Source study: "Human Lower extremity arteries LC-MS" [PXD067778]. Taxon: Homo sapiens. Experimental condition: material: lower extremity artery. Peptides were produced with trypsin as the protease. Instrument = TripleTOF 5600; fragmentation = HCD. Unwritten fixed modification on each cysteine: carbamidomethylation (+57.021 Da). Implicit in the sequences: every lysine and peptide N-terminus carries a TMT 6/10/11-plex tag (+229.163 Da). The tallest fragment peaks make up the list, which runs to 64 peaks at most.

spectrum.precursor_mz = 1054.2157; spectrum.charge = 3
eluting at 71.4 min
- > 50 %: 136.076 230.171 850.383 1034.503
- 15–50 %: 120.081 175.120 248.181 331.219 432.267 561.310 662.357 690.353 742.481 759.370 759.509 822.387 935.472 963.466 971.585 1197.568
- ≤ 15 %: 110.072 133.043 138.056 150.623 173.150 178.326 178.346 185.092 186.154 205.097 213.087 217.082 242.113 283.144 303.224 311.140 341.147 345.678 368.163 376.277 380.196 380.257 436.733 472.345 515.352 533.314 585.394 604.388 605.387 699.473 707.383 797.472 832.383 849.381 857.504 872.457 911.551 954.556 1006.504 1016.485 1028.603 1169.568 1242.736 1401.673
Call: TTEECLAYFGVSETTGLTPDQVKR
Chance of being right: 0.99
Next best: none in contention
PTMs: only the fixed ones
Elemental formula: C132[13C]8H224N32[15N]2O46S
Mass error: +2.8 ppm
Intensity explained: 81%
Cleavages seen: 13 of 23
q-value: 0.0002
From protein: Sarcoplasmic/endoplasmic reticulum calcium ATPase 1 (ATP2A1, O14983)
Ion assignments: 120.081: F immonium; 133.043: C(cam) immonium; 136.076: Y immonium; 175.120: y1; 185.092: internal-PD-CO; 205.097: internal-FG; 213.087: internal-PD; 217.082: internal-SE; 230.171: whole tag; 283.144: internal-YF-CO; 303.224: a1; 311.140: internal-YF; 331.219: b1; 341.147: internal-PDQ; 368.163: internal-YFG; 380.257: y4++; 432.267: b2; 515.352: y2-NH3; 533.314: a3; 561.310: b3; 585.394: internal-QVK; 662.357: a4; 690.353: b4; 742.481: y4-NH3; 759.509: y4; 797.472: internal-PDQVK; 822.387: a5; 850.383: b5; 857.504: y5-NH3; 935.472: a6; 954.556: y6-NH3; 963.466: b6; 971.585: y6; 1006.504: a7; 1016.485: b7-H2O; 1034.503: b7; 1169.568: a8; 1197.568: b8; 1242.736: y9; 1401.673: b10